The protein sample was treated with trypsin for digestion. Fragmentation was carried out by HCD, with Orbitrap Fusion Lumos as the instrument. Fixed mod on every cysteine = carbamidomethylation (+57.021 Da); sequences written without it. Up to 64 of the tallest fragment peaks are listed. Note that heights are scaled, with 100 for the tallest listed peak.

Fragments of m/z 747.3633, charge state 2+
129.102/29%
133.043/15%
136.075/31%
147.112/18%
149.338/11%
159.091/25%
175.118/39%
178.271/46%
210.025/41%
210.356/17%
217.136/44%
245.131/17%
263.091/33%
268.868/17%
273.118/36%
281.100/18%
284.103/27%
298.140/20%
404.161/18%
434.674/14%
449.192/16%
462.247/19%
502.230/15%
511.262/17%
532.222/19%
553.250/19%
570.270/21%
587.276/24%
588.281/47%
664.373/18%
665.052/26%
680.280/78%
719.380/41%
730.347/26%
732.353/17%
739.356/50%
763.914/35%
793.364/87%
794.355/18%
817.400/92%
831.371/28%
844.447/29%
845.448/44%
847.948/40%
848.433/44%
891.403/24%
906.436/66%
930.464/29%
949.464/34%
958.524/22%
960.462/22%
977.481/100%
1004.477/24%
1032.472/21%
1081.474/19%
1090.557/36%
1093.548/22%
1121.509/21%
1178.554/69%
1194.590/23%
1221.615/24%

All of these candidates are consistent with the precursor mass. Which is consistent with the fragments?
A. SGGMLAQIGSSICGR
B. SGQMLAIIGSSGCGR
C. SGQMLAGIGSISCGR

Candidate B: SGQMLAIIGSSGCGR.

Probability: 99%
Peak identities:
imm C(cam)	133.043
y1	175.118
b3	273.118
b4	404.161
y4	449.192
b6-H2O	570.270
b6	588.281
y7	680.280
y8	793.364
y9	906.436
y10-NH3	960.462
y10	977.481
y11	1090.557
y12	1221.615